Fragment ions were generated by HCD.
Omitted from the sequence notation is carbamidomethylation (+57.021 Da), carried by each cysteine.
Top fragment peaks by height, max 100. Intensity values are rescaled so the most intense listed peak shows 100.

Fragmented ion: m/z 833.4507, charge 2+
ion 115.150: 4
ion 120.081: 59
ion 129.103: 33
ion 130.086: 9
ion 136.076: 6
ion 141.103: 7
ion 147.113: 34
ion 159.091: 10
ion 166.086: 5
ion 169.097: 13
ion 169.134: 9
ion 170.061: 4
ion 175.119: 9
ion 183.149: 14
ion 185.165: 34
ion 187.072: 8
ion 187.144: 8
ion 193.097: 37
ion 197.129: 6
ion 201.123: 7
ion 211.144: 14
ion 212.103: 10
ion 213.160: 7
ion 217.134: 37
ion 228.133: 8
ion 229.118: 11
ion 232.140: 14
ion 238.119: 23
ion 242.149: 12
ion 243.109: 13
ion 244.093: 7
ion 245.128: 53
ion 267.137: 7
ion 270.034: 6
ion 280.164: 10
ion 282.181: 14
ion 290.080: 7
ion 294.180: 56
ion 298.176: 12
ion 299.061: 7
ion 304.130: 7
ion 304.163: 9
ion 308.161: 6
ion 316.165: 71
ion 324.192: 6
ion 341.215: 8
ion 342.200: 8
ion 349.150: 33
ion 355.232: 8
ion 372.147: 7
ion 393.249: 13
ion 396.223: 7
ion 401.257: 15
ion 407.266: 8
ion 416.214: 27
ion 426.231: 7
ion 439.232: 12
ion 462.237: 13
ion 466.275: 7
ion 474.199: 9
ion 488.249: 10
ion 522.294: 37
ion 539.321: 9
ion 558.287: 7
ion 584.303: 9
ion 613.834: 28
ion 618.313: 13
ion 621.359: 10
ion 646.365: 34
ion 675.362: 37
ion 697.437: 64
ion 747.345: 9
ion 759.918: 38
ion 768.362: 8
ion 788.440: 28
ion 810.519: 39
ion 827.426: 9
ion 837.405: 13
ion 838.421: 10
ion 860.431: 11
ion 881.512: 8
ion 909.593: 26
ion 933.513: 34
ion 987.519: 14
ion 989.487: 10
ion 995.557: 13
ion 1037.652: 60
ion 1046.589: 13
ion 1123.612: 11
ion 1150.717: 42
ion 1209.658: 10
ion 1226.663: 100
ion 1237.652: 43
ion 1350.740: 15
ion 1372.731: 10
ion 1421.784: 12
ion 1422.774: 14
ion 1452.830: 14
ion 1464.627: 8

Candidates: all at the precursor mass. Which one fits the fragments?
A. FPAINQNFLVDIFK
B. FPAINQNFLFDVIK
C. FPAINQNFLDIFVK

Final answer: A, FPAINQNFLVDIFK.

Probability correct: 99%
Ions assigned:
Imm-F: 120.081
y1-H2O: 129.103
y1-NH3: 130.086
y1: 147.113
a2: 217.134
b2: 245.128
int(PAI): 282.181
y2: 294.180
b3: 316.165
int(PAIN): 396.223
y3: 407.266
y4: 522.294
y5: 621.359
y13^2: 759.918
b7-NH3: 768.362
y7: 881.512
y8: 995.557
y9: 1123.612
y10: 1237.652
y11: 1350.740
b12: 1372.731
y12: 1421.784